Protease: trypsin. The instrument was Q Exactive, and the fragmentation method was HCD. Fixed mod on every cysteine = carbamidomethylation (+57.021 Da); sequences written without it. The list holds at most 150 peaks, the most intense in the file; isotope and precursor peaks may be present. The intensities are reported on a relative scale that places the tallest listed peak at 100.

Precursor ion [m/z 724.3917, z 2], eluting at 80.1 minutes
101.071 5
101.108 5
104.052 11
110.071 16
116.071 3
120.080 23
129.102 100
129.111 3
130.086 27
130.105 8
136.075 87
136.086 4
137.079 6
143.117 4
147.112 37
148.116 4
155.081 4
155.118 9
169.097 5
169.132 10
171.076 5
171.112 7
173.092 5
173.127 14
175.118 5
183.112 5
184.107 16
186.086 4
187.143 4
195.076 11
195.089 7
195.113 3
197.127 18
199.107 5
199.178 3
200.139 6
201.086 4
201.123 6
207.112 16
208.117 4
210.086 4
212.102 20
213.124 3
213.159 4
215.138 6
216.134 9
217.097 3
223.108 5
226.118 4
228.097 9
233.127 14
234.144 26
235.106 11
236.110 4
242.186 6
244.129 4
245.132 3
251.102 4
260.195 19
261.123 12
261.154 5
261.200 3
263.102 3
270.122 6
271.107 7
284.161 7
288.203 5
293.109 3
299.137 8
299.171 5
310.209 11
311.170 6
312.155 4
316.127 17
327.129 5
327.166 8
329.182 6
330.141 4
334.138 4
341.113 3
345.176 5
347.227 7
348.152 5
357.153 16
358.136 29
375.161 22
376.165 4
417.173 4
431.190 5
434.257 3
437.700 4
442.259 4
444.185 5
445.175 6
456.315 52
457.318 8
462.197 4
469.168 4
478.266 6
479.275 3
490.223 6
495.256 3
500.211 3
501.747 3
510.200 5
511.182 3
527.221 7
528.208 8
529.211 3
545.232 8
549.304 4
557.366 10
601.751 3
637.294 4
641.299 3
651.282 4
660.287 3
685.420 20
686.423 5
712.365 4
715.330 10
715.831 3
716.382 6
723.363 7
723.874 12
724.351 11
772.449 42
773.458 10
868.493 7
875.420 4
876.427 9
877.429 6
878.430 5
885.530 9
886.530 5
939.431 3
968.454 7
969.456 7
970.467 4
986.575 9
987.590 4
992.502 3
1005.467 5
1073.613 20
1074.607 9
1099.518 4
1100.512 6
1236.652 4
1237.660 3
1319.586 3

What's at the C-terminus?
The residue is lysine (K).

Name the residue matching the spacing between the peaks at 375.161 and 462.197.
The spacing of 87.036 matches serine (S), whose residue mass is 87.032.

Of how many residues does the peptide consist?
Number of residues: 14.

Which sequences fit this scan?
* NPYSTLSGATPVLK	99%

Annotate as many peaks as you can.
101.108 imm(K), 129.102 y1-H2O, 130.086 y1-NH3, 130.105 y1-H2O iso1, 136.075 imm(Y), 137.079 imm(Y) iso1, 147.112 y1, 148.116 y1 iso1, 155.081 internal AT-H2O, 169.132 internal PV-CO, 171.112 internal TP-CO, 173.092 internal AT, 173.127 internal LS-CO, 183.112 internal LS-H2O, 184.107 a2, 187.143 internal TL-CO, 195.076 b2-NH3, 197.127 internal PV, 199.107 internal TP, 201.123 internal LS, 212.102 b2, 213.159 internal VL, 215.138 internal TL, 223.108 internal YS-CO, 233.127 internal PY-CO, 242.186 y2-H2O, 251.102 internal YS, 260.195 y2, 261.123 internal PY, 261.200 y2 iso1, 310.209 internal PVL, 327.166 internal GATP, 329.182 internal LSGA, 330.141 internal PYS-H2O, 348.152 internal PYS, 357.153 b3-H2O, 358.136 b3-NH3, 375.161 b3, 376.165 b3 iso1, 444.185 b4-H2O, 445.175 b4-NH3, 456.315 y4, 457.318 y4 iso1, 462.197 b4, 545.232 b5-H2O, 557.366 y5, 685.420 y7, 686.423 y7 iso1, 772.449 y8, 773.458 y8 iso1, 885.530 y9, 886.530 y9 iso1, 986.575 y10, 1073.613 y11, 1074.607 y11 iso1

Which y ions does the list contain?
y1, y2, y4, y5, y7, y8, y9, y10 and y11.

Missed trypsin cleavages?
Zero missed sites.

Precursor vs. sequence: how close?
Expected m/z 724.3932; deviation -2.1 ppm.

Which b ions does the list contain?
b2, b3 and b4.